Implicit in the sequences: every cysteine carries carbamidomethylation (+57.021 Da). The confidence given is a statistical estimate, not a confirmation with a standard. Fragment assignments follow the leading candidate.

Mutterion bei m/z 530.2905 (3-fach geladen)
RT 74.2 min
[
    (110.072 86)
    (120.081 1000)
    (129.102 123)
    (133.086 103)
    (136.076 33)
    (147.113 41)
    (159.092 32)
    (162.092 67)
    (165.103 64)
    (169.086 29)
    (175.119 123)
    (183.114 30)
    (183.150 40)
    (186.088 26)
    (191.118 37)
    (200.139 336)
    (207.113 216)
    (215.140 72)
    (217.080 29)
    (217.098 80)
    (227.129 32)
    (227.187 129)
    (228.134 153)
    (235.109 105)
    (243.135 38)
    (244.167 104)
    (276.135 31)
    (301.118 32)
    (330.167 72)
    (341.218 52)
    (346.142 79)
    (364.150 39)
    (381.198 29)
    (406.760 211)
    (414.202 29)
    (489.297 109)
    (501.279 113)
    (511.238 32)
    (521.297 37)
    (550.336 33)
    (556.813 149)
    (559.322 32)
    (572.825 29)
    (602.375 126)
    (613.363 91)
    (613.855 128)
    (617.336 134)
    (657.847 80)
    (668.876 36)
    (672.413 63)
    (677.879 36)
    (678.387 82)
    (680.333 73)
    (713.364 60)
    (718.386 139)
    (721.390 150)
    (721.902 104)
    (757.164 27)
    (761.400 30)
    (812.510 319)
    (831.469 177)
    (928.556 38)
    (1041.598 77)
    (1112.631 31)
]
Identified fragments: y1 at 175.119, y3 at 489.297, y4 at 602.375, y6 at 812.510, y6 2+ at 406.760, y8 at 1041.598, y8 2+ at 521.297, y9 at 1112.631, y9 2+ at 556.813, y10 2+ at 613.363, y11 2+ at 677.879, y12 2+ at 721.390, b2 at 235.109, b3 at 364.150, y11-H2O 2+ at 668.876, b2-H2O at 217.098, b3-H2O at 346.142, a2 at 207.113, internal AN at 186.088, internal EL-CO at 215.140, internal SE at 217.080, internal EL at 243.135, internal SEL at 330.167, internal LAND at 414.202, imm F at 120.081, imm W at 159.092
Peptide call: FSELANDPILWKR - 0.90
Modified residues: none | Formula: C74H113N19O20 | Theoretical neutral mass: 1587.8409 Da | Precursor mass error: +5.5 ppm | Bond coverage: 9 of 12 | Source protein: F-box only protein 11 (FBXO11, Q86XK2) | Organism: Homo sapiens | Neutral mass: 1587.850 Da | Stretches of unproven order: N6-D7, P8-I9, W11-K12

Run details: Sample organism: Homo sapiens. Conditions of this sample: strain: U2OS; treatment: untreated; time: 0 h; extract: His10-SUMO-2 conjugate purification (denaturing). The peptides result from digestion with trypsin. Fragmentation was carried out by HCD.